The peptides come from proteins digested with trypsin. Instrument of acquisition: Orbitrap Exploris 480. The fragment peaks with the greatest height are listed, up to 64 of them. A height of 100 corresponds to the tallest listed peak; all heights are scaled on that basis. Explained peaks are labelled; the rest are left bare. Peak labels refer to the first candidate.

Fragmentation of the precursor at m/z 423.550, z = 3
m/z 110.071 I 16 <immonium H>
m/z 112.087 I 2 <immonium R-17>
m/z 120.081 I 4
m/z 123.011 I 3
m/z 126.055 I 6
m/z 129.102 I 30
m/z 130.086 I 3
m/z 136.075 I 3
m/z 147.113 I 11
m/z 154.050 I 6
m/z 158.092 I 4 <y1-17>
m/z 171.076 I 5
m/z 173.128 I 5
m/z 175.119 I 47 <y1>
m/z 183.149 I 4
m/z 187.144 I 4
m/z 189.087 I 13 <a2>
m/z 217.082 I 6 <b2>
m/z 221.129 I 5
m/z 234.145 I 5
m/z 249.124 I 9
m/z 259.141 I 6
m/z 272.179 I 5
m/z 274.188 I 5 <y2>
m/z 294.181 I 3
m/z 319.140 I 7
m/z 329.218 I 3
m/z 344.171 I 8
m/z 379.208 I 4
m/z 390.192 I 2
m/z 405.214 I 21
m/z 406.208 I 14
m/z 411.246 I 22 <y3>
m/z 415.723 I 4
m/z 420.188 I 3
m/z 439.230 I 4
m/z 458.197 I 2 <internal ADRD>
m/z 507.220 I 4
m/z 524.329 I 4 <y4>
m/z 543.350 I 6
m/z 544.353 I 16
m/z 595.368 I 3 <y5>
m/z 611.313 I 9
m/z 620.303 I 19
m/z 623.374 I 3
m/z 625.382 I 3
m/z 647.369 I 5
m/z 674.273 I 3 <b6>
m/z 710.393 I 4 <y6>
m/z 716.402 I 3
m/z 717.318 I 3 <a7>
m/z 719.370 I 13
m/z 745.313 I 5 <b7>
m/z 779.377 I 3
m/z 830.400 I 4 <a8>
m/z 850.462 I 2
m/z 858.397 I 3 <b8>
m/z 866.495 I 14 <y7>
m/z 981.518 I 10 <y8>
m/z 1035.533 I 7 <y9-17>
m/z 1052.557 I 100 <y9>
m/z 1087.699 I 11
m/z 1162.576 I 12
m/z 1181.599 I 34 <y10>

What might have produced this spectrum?
SEADRDALHVR
Estimated probability: 99%

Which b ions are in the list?
b2, b6, b7 and b8.

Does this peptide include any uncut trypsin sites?
No cut occurred after R5, so the count is 1.

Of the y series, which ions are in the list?
y1, y2, y3, y4, y5, y6, y7, y8, y9 and y10.

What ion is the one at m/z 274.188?
m/z 274.188, ion y2, the last 2 residues (VR), charge 1+.